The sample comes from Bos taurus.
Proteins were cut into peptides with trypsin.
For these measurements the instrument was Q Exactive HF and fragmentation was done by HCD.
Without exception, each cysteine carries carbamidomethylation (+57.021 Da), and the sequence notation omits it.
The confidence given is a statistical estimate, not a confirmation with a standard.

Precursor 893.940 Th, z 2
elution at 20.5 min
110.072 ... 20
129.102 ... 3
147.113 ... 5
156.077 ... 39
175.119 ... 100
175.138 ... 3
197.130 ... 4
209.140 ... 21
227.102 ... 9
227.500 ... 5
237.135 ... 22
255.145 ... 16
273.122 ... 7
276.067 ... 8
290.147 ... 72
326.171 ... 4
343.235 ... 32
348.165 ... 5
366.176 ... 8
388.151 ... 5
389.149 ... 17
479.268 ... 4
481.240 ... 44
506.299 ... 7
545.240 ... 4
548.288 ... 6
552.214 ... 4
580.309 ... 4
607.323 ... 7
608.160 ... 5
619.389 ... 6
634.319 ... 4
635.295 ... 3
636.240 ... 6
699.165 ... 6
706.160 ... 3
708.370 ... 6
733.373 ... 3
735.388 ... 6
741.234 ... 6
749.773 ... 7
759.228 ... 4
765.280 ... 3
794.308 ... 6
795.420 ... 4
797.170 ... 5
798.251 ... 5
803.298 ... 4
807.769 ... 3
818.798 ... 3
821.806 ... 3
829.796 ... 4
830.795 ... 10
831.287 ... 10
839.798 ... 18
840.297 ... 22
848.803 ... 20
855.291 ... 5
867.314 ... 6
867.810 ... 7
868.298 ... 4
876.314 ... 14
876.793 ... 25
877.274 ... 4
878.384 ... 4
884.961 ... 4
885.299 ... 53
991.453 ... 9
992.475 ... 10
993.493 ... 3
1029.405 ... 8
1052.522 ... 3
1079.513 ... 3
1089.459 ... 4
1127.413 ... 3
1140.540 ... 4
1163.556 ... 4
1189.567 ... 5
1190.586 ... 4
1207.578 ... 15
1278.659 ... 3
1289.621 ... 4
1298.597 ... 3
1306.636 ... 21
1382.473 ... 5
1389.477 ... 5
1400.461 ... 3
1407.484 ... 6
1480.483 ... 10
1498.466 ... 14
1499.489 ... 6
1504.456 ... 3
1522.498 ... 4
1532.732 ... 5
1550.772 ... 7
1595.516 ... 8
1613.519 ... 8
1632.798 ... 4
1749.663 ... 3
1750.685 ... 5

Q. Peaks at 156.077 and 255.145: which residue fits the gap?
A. For a gap of 99.068, the match is valine (V), with residue mass 99.068.

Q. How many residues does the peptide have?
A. 15 residues.

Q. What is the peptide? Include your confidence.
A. HVELQQQESQVPEVH, 0.99

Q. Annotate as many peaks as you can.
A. 110.072 = immonium H | 156.077 = y1 | 209.140 = a2 | 237.135 = b2 | 255.145 = y2 | 326.171 = int VPE | 348.165 = b3-H2O | 366.176 = b3 | 479.268 = b4 | 481.240 = y4 | 580.309 = y5 | 607.323 = b5 | 708.370 = y6 | 735.388 = b6 | 992.475 = b8 | 1079.513 = b9 | 1163.556 = y10-NH3 | 1189.567 = b10-H2O | 1207.578 = b10 | 1289.621 = b11-NH3 | 1306.636 = b11 | 1532.732 = b13 | 1550.772 = y13 | 1632.798 = y14-NH3

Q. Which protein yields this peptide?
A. Involucrin (IVL, A0ABI0P6Q9), residues 269 to 283.

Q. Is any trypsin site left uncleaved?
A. It has none.

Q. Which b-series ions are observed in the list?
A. b2, b3, b4, b5, b6, b8, b9, b10, b11 and b13.